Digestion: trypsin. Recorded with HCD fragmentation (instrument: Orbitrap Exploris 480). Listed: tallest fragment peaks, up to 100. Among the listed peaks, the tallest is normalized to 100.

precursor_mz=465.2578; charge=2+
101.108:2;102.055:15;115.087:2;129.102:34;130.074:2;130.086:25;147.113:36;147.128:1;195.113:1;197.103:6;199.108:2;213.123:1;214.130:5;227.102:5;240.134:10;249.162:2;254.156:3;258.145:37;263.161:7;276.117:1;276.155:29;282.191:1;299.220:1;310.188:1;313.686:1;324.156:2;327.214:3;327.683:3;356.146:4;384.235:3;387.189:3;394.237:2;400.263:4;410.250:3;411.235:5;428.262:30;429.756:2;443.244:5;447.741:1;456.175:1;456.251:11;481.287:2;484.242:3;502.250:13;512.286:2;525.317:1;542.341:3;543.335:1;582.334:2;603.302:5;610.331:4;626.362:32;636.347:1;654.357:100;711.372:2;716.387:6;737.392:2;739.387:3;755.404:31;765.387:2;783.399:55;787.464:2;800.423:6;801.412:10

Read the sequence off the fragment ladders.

With m/z 465.2578 and charge 2+, the precursor has a neutral mass of 928.501 Da.

In the y series, reading runs from the C-terminus and begins at water plus a proton (19.018):
y1 147.113: +128.095 = K
y2 276.155: +129.042 = E
y4 502.250: +226.095 = a gap that may be E + P (this step gives no order)
y5 603.302: +101.052 = T
y6 716.387: +113.085 = L/I
From the last y ion to the intact peptide (MH+): 213.12 = a gap that may be G + R, or N + V (this step gives no order)

b ladder from the N-terminus, baseline proton = 1.007:
b2 214.130: +213.123 = a gap that may be G + R, or N + V (this step gives no order)
b3 327.214: +113.084 = L/I
b4 428.262: +101.048 = T
b5 525.317: +97.055 = P
b6 654.357: +129.040 = E
b7 783.399: +129.042 = E
Last b ion to MH+ minus water: 128.10 = K

The steps fix (213.123 Da)LTPEEK, where a mass stands for residues that they leave open. Mass does not tell L from I, so L stands for either.

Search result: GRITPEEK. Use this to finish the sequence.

The gap of 213.123 is GR, calculated 213.123.
The peptide's calculated mass is 928.498 Da.

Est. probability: 99%
Fragment assignments:
101.108 → immonium K
102.055 → immonium E
129.102 → y1-H2O+
130.086 → y1-NH3+
147.113 → y1+
197.103 → b2-NH3+
199.108 → TP internal
214.130 → b2+
227.102 → PE internal
254.156 → b5-H2O++
258.145 → y2-H2O+
263.161 → b5++
276.155 → y2+
299.220 → a3+
310.188 → b3-NH3+
327.214 → b3+
327.683 → b6++
356.146 → PEE internal
387.189 → y3-H2O+
400.263 → a4+
410.250 → b4-H2O+
411.235 → b4-NH3+
428.262 → b4+
456.251 → prec-H2O++
484.242 → y4-H2O+
502.250 → y4+
525.317 → b5+
603.302 → y5+
626.362 → a6+
636.347 → b6-H2O+
654.357 → b6+
716.387 → y6+
755.404 → a7+
765.387 → b7-H2O+
783.399 → b7+